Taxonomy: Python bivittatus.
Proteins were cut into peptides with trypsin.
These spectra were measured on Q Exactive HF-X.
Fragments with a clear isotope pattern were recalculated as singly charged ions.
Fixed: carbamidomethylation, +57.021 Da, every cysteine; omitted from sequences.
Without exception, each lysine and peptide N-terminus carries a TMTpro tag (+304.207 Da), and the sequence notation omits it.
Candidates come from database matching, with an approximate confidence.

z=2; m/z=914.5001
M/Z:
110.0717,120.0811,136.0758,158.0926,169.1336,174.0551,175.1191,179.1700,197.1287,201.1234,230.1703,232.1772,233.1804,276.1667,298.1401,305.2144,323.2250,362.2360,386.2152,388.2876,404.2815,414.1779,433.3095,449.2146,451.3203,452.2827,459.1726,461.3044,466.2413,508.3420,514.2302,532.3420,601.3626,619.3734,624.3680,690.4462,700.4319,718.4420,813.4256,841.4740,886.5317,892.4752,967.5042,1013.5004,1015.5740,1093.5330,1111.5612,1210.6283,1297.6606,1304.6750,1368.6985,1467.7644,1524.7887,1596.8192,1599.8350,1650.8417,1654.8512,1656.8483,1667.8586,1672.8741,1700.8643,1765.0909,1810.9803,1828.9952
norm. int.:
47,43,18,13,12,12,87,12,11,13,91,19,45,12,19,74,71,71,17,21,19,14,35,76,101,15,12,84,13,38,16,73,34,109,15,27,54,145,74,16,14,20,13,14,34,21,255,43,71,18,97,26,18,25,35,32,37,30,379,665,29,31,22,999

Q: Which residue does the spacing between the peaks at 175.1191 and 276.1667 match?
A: Subtraction gives 101.0476, which matches the residue mass of threonine (T) (101.0477).

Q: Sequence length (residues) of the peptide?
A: Residues: 14.

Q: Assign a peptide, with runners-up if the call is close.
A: GVASVPAEFSIW[+3.9949]TR [90%]

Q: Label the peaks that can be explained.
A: 120.0811 = immonium F; 158.0926 = y1-NH3; 175.1191 = y1; 276.1667 = y2; 298.1401 = internal-PAE; 305.2144 = whole tag; 362.2360 = b1; 433.3095 = a2; 449.2146 = y3-NH3; 461.3044 = b2; 466.2413 = y3; 532.3420 = b3; 601.3626 = b4-H2O; 619.3734 = b4; 690.4462 = a5; 700.4319 = b5-H2O; 718.4420 = b5; 813.4256 = y6; 886.5317 = b7; 1013.5004 = y8; 1015.5740 = b8; 1093.5330 = y9-NH3

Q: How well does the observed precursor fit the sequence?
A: theoretical_mz=914.4998; error=+0.3 ppm.

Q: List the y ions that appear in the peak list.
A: y1, y2, y3, y6 and y8.